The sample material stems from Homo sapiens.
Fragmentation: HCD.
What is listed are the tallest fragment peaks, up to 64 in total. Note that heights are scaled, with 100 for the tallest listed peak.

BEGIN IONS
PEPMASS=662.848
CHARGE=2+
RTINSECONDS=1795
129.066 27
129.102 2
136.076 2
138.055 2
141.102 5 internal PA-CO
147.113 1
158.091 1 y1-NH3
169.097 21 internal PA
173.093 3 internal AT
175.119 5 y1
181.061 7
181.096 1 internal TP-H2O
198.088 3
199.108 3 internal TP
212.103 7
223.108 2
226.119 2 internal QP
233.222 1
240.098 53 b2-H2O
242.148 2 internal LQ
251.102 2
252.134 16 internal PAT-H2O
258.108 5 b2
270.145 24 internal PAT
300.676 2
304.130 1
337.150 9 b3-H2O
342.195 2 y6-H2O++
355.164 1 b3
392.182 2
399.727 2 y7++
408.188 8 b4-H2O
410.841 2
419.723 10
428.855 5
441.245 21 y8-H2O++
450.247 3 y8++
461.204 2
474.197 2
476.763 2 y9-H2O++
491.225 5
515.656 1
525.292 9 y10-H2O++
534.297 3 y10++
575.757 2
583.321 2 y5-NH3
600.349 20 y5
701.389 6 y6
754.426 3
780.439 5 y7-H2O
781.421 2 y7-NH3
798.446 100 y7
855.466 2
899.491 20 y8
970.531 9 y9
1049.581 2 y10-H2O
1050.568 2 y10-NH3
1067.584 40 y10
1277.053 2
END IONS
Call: [Acetyl]-SQPATPTPLQSR (secure, 99%)
Modifications: acetylation on the N-terminus; Monoisotopic mass: 1323.6783 Da; Bond coverage: 7 of 11; Taxon: Homo sapiens; Neutral mass: 1323.681 Da; Stretches of unproven order: S1-Q2, P8-S11